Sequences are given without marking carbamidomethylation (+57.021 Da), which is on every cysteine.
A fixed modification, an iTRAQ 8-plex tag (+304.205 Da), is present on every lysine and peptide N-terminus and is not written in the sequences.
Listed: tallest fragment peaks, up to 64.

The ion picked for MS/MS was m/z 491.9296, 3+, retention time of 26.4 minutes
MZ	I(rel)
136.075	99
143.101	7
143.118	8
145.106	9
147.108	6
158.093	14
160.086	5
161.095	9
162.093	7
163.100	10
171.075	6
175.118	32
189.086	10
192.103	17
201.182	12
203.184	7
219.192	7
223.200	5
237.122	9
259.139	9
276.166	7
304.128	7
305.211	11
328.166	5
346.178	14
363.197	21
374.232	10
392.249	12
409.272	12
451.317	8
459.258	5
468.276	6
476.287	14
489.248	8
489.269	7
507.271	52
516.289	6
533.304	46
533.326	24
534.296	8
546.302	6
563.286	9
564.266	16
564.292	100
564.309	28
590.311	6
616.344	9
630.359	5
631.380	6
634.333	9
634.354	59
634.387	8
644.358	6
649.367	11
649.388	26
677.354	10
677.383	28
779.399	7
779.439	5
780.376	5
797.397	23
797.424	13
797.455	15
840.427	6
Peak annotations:
- imm(Y), 136.075
- y_1-NH3, 158.093
- internal ST-H2O, 171.075
- y_1, 175.118
- internal ST, 189.086
- y_2-NH3, 259.139
- y_2, 276.166
- tag ion, 305.211
- y_3-NH3, 346.178
- y_3, 363.197
- b_1, 392.249
- y_4-NH3, 459.258
- y_4, 476.287
- b_2-H2O, 489.269
- b_2, 507.271
- y_5, 533.304
- b_3, 564.292
- y_6-H2O, 616.344
- y_6, 634.354
- b_4, 677.383
- y_7-H2O, 779.399
- y_7-NH3, 780.376
- y_7, 797.424
- b_5, 840.427
Leading candidate: SDGIYTGLSTR
Estimated confidence: 99%
Formula: C56[13C]7H104N17[15N]O22; Calculated monoisotopic mass: 1472.7778 Da; Precursor error: -7.3 ppm; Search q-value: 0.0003; From protein: High affinity immunoglobulin epsilon receptor subunit gamma (A0ABI7Y371); Organism: Felis catus; Precursor neutral mass: 1472.767 Da; Residues whose order the peaks leave open: none

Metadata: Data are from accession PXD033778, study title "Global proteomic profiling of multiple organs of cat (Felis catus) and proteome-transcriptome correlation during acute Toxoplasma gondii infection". Sample species: Felis catus. The peptides come from proteins digested with trypsin. The peptides were measured on TripleTOF 5600.